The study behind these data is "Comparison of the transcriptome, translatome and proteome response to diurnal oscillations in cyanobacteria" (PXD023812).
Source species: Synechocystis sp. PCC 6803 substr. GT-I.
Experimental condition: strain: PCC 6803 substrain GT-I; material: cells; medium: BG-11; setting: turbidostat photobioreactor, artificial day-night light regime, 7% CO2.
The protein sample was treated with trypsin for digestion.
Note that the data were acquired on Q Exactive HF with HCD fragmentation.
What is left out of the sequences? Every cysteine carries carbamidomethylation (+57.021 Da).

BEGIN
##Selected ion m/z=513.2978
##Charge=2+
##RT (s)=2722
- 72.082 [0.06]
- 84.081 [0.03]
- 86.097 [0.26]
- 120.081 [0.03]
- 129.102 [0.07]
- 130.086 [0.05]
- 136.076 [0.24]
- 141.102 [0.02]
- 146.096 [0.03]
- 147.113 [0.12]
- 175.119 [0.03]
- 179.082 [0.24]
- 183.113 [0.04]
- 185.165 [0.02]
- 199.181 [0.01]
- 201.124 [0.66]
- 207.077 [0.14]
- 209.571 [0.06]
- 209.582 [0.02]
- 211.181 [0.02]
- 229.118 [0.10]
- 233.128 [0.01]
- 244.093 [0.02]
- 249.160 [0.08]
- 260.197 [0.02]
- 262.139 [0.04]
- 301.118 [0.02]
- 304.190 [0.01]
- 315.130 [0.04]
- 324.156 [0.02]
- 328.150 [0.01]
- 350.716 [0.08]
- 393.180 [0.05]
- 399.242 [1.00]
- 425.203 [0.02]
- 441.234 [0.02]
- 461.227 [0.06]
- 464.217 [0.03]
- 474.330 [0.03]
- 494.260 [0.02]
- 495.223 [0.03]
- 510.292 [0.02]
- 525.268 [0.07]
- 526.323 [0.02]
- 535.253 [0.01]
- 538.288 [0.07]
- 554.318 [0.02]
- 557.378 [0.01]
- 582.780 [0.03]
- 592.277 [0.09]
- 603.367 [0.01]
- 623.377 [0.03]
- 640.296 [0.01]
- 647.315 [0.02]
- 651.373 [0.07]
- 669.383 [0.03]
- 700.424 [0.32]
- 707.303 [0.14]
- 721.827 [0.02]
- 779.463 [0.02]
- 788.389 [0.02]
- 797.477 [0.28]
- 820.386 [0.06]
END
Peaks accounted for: imm. K-NH3 (84.081), imm. L/I (86.097), y1-H2O (129.102), y1-NH3 (130.086), y1 (147.113), a2 (201.124), b2 (229.118), y2 (260.197), int PPE (324.156), int PET (328.150), y6++ (350.716), y7++ (399.242), int PPET (425.203), int PETL (441.234), y4 (474.330), int PPETL (538.288), int PETLL (554.318), y5 (603.367), int PPETLL (651.373), y6 (700.424), y7-H2O (779.463), y7 (797.477)
Likeliest peptide: DLPPETLLK
Confidence: near certain
Modifications: none
Formula: C47H80N10O15
Monoisotopic mass: 1024.5805 Da
Share of listed intensity explained: 62%
Bond coverage: 6 of 8
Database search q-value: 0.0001
Taxon: Synechocystis sp.
Stretches of unproven order: D1-L2, T6-L7